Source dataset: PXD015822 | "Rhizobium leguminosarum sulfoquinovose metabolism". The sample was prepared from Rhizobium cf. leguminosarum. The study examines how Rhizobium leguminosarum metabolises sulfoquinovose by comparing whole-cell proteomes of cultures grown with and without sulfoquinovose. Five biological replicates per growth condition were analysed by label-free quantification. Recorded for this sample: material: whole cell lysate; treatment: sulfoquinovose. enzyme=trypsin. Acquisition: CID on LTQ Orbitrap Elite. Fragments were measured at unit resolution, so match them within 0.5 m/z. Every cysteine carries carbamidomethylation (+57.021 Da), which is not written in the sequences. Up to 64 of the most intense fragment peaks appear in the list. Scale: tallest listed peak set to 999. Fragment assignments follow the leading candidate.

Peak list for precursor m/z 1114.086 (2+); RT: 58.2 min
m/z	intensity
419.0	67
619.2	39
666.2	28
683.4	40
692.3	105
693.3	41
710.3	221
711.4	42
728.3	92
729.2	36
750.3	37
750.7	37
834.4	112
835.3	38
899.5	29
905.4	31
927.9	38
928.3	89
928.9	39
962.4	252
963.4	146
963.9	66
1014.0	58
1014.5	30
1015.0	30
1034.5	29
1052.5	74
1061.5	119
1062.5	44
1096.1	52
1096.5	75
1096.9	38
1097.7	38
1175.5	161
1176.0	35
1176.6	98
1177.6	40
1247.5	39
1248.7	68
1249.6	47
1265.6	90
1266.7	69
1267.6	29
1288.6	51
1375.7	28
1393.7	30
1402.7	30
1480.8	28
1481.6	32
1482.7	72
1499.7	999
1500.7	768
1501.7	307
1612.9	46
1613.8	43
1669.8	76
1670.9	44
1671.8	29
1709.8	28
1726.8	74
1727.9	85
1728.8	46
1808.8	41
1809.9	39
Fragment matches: y6 at 619.2; b9-H2O at 710.3; b9-H2O 13C at 711.4; b9 at 728.3; b9 13C at 729.2; y15++ at 750.3; y8 at 834.4; y8 13C at 835.3; y19++ at 899.5; y9 at 905.4; y20++ at 928.3; y10 at 962.4; y22++ at 1014.0; b12-H2O at 1034.5; b12 at 1052.5; y11 at 1061.5; y11 13C at 1062.5; y12 at 1175.5; b14-NH3 at 1248.7; b14-NH3 13C at 1249.6; b14 at 1265.6; b14 13C at 1266.7; y13 at 1288.6; b16-H2O at 1375.7; b16 at 1393.7; y14 at 1402.7; b17 at 1480.8; y15-H2O at 1481.6; y15-NH3 at 1482.7; y15 at 1499.7; y15 13C at 1500.7; y16 at 1612.9; y16 13C at 1613.8; y17 at 1669.8; y17 13C at 1670.9; y18 at 1726.8; y18 13C at 1727.9; b20 at 1808.8; b20 13C at 1809.9
Likeliest peptide: VTTAGAGGLPNLNVGASQTVSGQK
Conf.: near certain
Other candidates: none found
Modifications: none | Intensity explained: 74% | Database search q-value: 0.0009 | From protein: Efflux transporter outer membrane subunit (HLI17_03520, A0A7Y2R127) | Residues: 88-111 | Observed mass: 2226.157 Da | Termini: one end was not made by the enzyme